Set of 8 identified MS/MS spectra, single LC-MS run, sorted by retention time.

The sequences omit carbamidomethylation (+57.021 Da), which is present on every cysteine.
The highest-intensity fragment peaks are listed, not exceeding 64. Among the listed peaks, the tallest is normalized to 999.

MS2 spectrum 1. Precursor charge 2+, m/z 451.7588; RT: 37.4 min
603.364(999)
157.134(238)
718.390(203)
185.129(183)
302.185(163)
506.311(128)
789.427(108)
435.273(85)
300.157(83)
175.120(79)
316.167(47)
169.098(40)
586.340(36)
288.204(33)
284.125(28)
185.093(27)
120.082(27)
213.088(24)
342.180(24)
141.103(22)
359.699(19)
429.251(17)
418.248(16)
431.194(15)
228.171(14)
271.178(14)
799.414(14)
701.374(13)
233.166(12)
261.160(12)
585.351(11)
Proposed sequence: LADPAFIR (very high)
Modified residues: none
Bond coverage: 7 of 7
Order taken from the database: none
Fragment ions:
| m/z | ion |
|---|---|
| 120.082 | imm(F) |
| 141.103 | internal PA-CO |
| 157.134 | a2 |
| 169.098 | internal PA |
| 175.120 | y1 |
| 185.093 | internal DP-CO |
| 185.129 | b2 |
| 213.088 | internal DP |
| 233.166 | internal FI-CO |
| 261.160 | internal FI |
| 271.178 | y2-NH3 |
| 284.125 | internal ADP |
| 288.204 | y2 |
| 300.157 | b3 |
| 302.185 | y5^2 |
| 316.167 | internal PAF |
| 359.699 | y6^2 |
| 418.248 | y3-NH3 |
| 429.251 | internal PAFI |
| 431.194 | internal DPAF |
| 435.273 | y3 |
| 506.311 | y4 |
| 586.340 | y5-NH3 |
| 603.364 | y5 |
| 718.390 | y6 |
| 789.427 | y7 |

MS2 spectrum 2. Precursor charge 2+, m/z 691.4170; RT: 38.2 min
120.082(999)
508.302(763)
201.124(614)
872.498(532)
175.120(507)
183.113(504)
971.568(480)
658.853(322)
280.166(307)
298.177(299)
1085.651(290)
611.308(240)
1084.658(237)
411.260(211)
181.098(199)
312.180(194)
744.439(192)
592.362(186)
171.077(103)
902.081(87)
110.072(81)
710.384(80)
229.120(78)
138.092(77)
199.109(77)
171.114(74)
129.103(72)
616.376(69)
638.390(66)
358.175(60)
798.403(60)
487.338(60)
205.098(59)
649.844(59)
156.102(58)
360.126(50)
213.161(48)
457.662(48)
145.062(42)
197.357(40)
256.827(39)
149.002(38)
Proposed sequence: PTVLVQQEALKR (very high)
Modified residues: none
Bond coverage: 8 of 11
Order taken from the database: P1-T2, A9-K11
Fragment ions:
| m/z | ion |
|---|---|
| 171.114 | a2 |
| 175.120 | y1 |
| 181.098 | b2-H2O |
| 183.113 | internal TV-H2O |
| 199.109 | b2 |
| 201.124 | internal TV |
| 213.161 | internal VL |
| 280.166 | b3-H2O |
| 298.177 | b3 |
| 411.260 | b4 |
| 487.338 | y4 |
| 592.362 | y10^2 |
| 616.376 | y5 |
| 638.390 | b6 |
| 744.439 | y6 |
| 872.498 | y7 |
| 971.568 | y8 |
| 1084.658 | y9 |

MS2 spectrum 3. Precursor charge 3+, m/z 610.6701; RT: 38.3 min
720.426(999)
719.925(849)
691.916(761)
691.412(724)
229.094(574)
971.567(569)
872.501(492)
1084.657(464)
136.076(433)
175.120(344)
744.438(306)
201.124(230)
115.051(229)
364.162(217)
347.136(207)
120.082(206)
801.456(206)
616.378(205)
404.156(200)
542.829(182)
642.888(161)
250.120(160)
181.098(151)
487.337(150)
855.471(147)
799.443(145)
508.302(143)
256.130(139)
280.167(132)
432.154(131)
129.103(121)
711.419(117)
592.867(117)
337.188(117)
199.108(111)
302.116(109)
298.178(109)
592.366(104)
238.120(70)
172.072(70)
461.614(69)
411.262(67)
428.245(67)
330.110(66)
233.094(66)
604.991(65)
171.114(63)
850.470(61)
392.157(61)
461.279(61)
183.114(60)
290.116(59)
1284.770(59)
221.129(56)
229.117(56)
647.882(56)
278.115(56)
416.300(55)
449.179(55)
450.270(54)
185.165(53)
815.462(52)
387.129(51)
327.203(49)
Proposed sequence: GGNYGPTVLVQQEALKR (very high)
Modified residues: none
Bond coverage: 14 of 16
Order taken from the database: L15-K16
Fragment ions:
| m/z | ion |
|---|---|
| 115.051 | b2 |
| 136.076 | imm(Y) |
| 171.114 | internal PT-CO |
| 172.072 | internal GN |
| 175.120 | y1 |
| 181.098 | internal PT-H2O |
| 183.114 | internal TV-H2O |
| 199.108 | internal PT |
| 201.124 | internal TV |
| 229.094 | b3 |
| 238.120 | internal GPT-H2O |
| 250.120 | internal NY-CO |
| 256.130 | internal GPT |
| 278.115 | internal NY |
| 280.167 | internal PTV-H2O |
| 298.178 | internal PTV |
| 364.162 | a4 |
| 392.157 | b4 |
| 411.262 | internal PTVL |
| 416.300 | y3 |
| 432.154 | b5-NH3 |
| 449.179 | b5 |
| 487.337 | y4 |
| 542.829 | y9^2 |
| 592.366 | y10^2 |
| 592.867 | y10^2+i |
| 604.991 | parent-NH3^3 |
| 616.378 | y5 |
| 642.888 | y11^2 |
| 691.412 | y12^2 |
| 691.916 | y12^2+i |
| 711.419 | y13-NH3^2 |
| 719.925 | y13^2 |
| 720.426 | y13^2+i |
| 744.438 | y6 |
| 801.456 | y14^2 |
| 855.471 | y7-NH3 |
| 872.501 | y7 |
| 971.567 | y8 |
| 1084.657 | y9 |
| 1284.770 | y11 |

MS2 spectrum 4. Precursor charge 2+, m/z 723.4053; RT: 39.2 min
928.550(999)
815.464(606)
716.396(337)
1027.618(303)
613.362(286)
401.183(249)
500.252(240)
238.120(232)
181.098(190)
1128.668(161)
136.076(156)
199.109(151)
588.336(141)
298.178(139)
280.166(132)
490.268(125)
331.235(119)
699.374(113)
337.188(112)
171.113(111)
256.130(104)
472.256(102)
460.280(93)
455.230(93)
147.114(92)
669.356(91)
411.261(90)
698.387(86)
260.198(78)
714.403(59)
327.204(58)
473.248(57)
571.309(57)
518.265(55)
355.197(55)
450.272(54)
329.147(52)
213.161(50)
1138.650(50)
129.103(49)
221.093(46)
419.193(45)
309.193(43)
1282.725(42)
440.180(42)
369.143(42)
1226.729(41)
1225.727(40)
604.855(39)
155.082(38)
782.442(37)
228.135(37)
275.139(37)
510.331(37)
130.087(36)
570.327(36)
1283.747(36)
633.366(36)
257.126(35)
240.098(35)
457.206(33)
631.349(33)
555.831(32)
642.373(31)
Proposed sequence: YGPTVLVQQEALK (very high)
Modified residues: none
Bond coverage: 11 of 12
Order taken from the database: Y1-G2
Fragment ions:
| m/z | ion |
|---|---|
| 129.103 | y1-H2O |
| 130.087 | y1-NH3 |
| 136.076 | imm(Y) |
| 147.114 | y1 |
| 155.082 | internal GP |
| 171.113 | internal PT-CO |
| 181.098 | internal PT-H2O |
| 199.109 | internal PT |
| 213.161 | internal VL |
| 221.093 | b2 |
| 228.135 | internal VQ |
| 238.120 | internal GPT-H2O |
| 256.130 | internal GPT |
| 257.126 | internal QQ |
| 260.198 | y2 |
| 280.166 | internal PTV-H2O |
| 298.178 | internal PTV |
| 329.147 | internal QEA |
| 331.235 | y3 |
| 355.197 | internal GPTV |
| 401.183 | b4-H2O |
| 411.261 | internal PTVL |
| 419.193 | b4 |
| 457.206 | internal QQEA |
| 460.280 | y4 |
| 490.268 | a5 |
| 500.252 | b5-H2O |
| 510.331 | internal PTVLV |
| 518.265 | b5 |
| 555.831 | y10-H2O^2 |
| 570.327 | y5-H2O |
| 571.309 | y5-NH3 |
| 588.336 | y5 |
| 604.855 | y11-NH3^2 |
| 613.362 | y11^2 |
| 631.349 | b6 |
| 633.366 | y12-NH3^2 |
| 698.387 | y6-H2O |
| 699.374 | y6-NH3 |
| 714.403 | parent-H2O^2 |
| 716.396 | y6 |
| 815.464 | y7 |
| 928.550 | y8 |
| 1027.618 | y9 |
| 1128.668 | y10 |
| 1225.727 | y11 |
| 1226.729 | y11+i |

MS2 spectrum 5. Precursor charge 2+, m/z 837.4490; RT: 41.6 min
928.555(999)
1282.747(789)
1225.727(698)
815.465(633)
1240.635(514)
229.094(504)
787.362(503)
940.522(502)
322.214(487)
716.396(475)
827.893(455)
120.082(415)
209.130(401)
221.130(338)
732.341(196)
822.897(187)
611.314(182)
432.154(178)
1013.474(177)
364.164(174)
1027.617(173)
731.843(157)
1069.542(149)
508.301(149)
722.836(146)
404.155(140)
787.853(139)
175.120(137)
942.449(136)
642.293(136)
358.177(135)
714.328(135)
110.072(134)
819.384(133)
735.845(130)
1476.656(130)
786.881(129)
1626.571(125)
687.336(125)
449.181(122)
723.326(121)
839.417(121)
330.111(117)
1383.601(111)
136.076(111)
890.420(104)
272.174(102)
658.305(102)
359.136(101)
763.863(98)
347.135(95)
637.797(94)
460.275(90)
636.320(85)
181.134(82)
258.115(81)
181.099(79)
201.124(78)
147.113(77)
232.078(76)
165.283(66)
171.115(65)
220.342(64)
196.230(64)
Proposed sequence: GGNYGPTVLVQQEALK (very high)
Modified residues: none
Bond coverage: 9 of 15
Order taken from the database: G1-N3, P6-T7, E13-L15
Fragment ions:
| m/z | ion |
|---|---|
| 136.076 | imm(Y) |
| 147.113 | y1 |
| 229.094 | b3 |
| 432.154 | b5-NH3 |
| 449.181 | b5 |
| 460.275 | y4 |
| 716.396 | y6 |
| 815.465 | y7 |
| 928.555 | y8 |
| 1027.617 | y9 |
| 1069.542 | b11-NH3 |
| 1225.727 | y11 |
| 1282.747 | y12 |

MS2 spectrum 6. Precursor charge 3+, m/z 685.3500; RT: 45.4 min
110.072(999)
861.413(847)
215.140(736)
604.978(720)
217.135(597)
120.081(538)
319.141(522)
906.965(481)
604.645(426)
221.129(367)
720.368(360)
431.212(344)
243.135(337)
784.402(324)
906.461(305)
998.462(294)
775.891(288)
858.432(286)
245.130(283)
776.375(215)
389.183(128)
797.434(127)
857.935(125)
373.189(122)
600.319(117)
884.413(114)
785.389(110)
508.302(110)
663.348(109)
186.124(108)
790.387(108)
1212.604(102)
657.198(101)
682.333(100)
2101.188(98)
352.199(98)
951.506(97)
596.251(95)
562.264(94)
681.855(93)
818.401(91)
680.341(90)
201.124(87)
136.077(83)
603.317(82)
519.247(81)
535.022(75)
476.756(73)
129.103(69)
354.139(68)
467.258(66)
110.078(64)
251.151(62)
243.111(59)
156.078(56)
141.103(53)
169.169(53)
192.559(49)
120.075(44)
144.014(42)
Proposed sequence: IQ(+0.98)PFQNLTLHPASSSLHY (very high)
Modified residues: deamidation on Q2
Bond coverage: 8 of 17
Order taken from the database: I1-Q2, T8-H10, P11-L16, H17-Y18
Fragment ions:
| m/z | ion |
|---|---|
| 110.072 | imm(H) |
| 120.081 | imm(F) |
| 136.077 | imm(Y) |
| 201.124 | internal SL |
| 215.140 | a2 |
| 217.135 | internal PF-CO |
| 243.111 | internal QN |
| 243.135 | b2 |
| 245.130 | internal PF |
| 251.151 | internal LH |
| 319.141 | y2 |
| 352.199 | internal TLH |
| 373.189 | internal PFQ |
| 431.212 | y8^2 |
| 600.319 | internal PFQNL |
| 604.645 | y16^3 |
| 604.978 | y16^3+i |
| 663.348 | y12^2 |
| 720.368 | y13^2 |
| 775.891 | y14-NH3^2 |
| 784.402 | y14^2 |
| 857.935 | y15^2 |
| 861.413 | y8 |
| 906.461 | y16^2 |
| 906.965 | y16^2+i |
| 1212.604 | y11 |

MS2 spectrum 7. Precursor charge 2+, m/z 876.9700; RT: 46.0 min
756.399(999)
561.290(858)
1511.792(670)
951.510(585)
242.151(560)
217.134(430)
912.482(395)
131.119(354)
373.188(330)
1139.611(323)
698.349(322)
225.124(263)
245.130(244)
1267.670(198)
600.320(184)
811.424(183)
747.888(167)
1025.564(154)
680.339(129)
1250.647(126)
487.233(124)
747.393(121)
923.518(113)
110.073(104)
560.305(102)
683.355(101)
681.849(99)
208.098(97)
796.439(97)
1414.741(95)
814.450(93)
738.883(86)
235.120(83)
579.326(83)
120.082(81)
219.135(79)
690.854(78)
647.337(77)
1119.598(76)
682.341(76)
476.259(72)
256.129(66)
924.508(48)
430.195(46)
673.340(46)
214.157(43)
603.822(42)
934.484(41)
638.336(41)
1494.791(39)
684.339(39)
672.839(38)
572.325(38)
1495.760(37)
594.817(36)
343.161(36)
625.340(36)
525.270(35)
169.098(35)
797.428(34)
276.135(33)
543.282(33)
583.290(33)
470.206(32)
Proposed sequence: IQPFQNLTLHPASSSL (very high)
Modified residues: none
Bond coverage: 9 of 15
Order taken from the database: I1-Q2, T8-L9, P11-S14, S15-L16
Fragment ions:
| m/z | ion |
|---|---|
| 110.073 | imm(H) |
| 120.082 | imm(F) |
| 169.098 | internal PA |
| 214.157 | a2 |
| 217.134 | internal PF-CO |
| 219.135 | y2 |
| 225.124 | b2-NH3 |
| 235.120 | internal HP |
| 242.151 | b2 |
| 245.130 | internal PF |
| 256.129 | internal PAS |
| 276.135 | internal FQ |
| 343.161 | internal PASS |
| 373.188 | internal QPF |
| 430.195 | internal PASSS |
| 487.233 | internal PFQN |
| 543.282 | y6-H2O |
| 561.290 | y6 |
| 600.320 | internal PFQNL |
| 680.339 | y7-H2O |
| 698.349 | y7 |
| 747.393 | y14-H2O^2 |
| 747.888 | y14-NH3^2 |
| 756.399 | y14^2 |
| 912.482 | y9 |
| 1025.564 | y10 |
| 1139.611 | y11 |
| 1250.647 | y12-NH3 |
| 1267.670 | y12 |
| 1414.741 | y13 |
| 1511.792 | y14 |

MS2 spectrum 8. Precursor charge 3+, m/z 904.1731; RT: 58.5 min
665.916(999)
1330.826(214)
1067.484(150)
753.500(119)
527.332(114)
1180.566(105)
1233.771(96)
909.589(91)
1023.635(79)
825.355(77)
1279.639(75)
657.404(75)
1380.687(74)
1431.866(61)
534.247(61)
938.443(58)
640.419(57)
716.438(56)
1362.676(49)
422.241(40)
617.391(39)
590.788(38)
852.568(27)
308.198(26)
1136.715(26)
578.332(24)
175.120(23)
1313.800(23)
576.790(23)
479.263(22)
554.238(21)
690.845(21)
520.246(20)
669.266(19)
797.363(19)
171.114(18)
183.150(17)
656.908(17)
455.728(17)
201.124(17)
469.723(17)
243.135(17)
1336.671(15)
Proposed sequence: WTHEDGVLELVTPPLNGVILPGVVR (very high)
Modified residues: none
Bond coverage: 17 of 24
Order taken from the database: W1-E4, G6-V7, P21-V24
Fragment ions:
| m/z | ion |
|---|---|
| 175.120 | y1 |
| 201.124 | internal VT |
| 243.135 | internal LE |
| 308.198 | internal PPL |
| 422.241 | internal PPLN |
| 469.723 | b8^2 |
| 479.263 | internal PPLNG |
| 527.332 | y5 |
| 534.247 | b9^2 |
| 554.238 | b4 |
| 578.332 | internal PPLNGV |
| 590.788 | b10^2 |
| 617.391 | y12^2 |
| 640.419 | y6 |
| 657.404 | y13-NH3^2 |
| 665.916 | y13^2 |
| 669.266 | b5 |
| 690.845 | b12^2 |
| 716.438 | y14^2 |
| 753.500 | y7 |
| 797.363 | a7 |
| 825.355 | b7 |
| 852.568 | y8 |
| 909.589 | y9 |
| 938.443 | b8 |
| 1023.635 | y10 |
| 1067.484 | b9 |
| 1136.715 | y11 |
| 1180.566 | b10 |
| 1233.771 | y12 |
| 1279.639 | b11 |
| 1313.800 | y13-NH3 |
| 1330.826 | y13 |
| 1362.676 | b12-H2O |
| 1380.687 | b12 |
| 1431.866 | y14 |

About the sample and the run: Sample species: Homo sapiens. These are HCD spectra.